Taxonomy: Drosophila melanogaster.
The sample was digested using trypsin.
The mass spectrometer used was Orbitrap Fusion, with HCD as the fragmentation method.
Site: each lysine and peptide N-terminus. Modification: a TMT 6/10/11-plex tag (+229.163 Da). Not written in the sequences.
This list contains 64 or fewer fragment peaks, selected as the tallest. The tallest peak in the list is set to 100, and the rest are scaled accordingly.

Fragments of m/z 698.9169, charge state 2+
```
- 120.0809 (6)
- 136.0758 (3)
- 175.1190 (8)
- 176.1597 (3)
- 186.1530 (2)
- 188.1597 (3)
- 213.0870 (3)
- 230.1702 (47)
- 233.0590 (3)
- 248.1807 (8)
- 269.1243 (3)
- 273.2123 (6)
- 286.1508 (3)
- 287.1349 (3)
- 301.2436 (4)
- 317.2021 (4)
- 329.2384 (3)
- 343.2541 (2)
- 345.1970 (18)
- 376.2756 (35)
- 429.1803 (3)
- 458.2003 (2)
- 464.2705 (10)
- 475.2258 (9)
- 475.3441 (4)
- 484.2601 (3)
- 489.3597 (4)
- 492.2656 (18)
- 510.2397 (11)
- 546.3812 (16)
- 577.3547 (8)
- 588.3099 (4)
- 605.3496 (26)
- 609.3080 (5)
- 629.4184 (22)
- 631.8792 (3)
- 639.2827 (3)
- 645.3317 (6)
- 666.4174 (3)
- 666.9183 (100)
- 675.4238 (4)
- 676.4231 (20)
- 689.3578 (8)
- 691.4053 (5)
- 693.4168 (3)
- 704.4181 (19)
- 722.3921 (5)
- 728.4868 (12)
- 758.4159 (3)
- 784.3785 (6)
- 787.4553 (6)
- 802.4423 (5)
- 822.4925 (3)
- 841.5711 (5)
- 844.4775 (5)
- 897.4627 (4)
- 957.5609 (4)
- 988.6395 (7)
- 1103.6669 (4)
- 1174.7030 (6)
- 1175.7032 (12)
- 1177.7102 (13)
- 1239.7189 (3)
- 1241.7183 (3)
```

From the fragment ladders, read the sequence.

Precursor neutral mass is 1395.819 Da (m/z 698.9169, charge state 2+).

y series, read from the C-terminus, starting from water plus a proton (19.018):
y1 376.2756: +357.2578 = K(+229.16)
y2 489.3597: +113.0841 = L/I
y3 546.3812: +57.0215 = G
y4 693.4168: +147.0356 = M(+15.99)
Interval from the last y ion to the full peptide (MH+): 703.41 = a gap, left open

The b series goes from the N-terminus, and its starting value is a proton (1.007):
b1 345.1970: +344.1897 = D with the terminal +229.16
b2 492.2656: +147.0686 = F
b3 605.3496: +113.0840 = L/I
b4 704.4181: +99.0685 = V

The peptide in the match is DFLVM[Oxidation]GLK, at 1395.820 Da by calculation. The masses do not tell L from I, so that choice is not read from the ladders.

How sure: very high
Peak annotations: F immonium 120.0809, cleaved tag 230.1702, a(1) 317.2021, b(1) 345.1970, y(1) 376.2756, a(2) 464.2705, y(2) 489.3597, b(2) 492.2656, y(3) 546.3812, a(3) 577.3547, b(3) 605.3496, y(4)-CH4SO 629.4184, p-CH4SO++ 666.9183, a(4) 676.4231, y(4) 693.4168, b(4) 704.4181, y(5)-CH4SO 728.4868, b(5)-CH4SO 787.4553, y(6)-CH4SO 841.5711, b(6)-CH4SO 844.4775, b(7)-CH4SO 957.5609, y(7)-CH4SO 988.6395